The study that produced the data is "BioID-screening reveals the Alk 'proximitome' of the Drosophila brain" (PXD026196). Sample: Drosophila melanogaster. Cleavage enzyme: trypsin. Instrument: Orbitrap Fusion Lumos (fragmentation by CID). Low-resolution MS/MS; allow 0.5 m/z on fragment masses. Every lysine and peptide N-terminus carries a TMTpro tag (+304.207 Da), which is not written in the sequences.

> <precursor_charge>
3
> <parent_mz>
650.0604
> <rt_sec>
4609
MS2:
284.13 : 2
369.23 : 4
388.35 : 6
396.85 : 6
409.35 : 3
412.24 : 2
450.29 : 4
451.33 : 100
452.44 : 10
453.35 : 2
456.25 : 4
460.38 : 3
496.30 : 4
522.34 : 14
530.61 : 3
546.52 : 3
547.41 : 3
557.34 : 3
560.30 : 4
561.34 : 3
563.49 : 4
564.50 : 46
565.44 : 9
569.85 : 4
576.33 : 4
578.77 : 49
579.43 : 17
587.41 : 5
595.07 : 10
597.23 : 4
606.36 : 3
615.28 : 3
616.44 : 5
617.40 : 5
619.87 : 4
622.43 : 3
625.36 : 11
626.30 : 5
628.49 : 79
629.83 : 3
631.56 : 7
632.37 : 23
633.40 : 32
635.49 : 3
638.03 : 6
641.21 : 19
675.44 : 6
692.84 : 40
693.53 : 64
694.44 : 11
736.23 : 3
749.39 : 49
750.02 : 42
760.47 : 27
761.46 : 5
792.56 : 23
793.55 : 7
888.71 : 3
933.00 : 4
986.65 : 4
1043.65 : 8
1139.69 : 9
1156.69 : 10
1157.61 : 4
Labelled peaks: 451.33 (y1 +K), 564.50 (y2 +I), 693.53 (y3 +E), 792.56 (y4 +V), 396.85 (y4^2+), 595.07 (y8^2+), 631.56 (b4), 760.47 (b5 +E), 986.65 (b7 +PE), 1043.65 (b8 +G), 522.34 (b8^2+), 1156.69 (b9 +I), 578.77 (b9^2+), 628.49 (b10^2+ +V), 692.84 (b11^2+ +E), 749.39 (b12^2+ +I), 452.44 (y1 isotope), 565.44 (y2 isotope), 694.44 (y3 isotope), 761.46 (b5 isotope), 793.55 (y4 isotope), 1157.61 (b9 isotope)
Peptide: GGVLEPEGIVEIK
Chance of being right: 0.99
Intensity explained: 67%
Organism: Drosophila melanogaster
Order taken from the database: G1-L4, P6-E7